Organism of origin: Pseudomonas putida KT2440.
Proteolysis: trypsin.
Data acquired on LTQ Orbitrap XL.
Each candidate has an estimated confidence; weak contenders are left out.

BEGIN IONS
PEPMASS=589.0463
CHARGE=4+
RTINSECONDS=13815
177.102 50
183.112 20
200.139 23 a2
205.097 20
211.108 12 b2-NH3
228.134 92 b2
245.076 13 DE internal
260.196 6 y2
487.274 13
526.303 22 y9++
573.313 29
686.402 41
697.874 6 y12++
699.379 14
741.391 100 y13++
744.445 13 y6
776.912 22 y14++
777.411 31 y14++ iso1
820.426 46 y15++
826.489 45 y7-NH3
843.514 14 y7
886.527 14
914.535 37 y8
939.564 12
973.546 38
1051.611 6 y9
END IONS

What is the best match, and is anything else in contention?
1. LNLDEESASDDLHAVFSHLLK: 0.99

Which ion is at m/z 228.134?
At m/z 228.134: b2, corresponding to the first 2 residues (LN), charge 1+.

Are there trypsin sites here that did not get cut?
Missed sites: 0.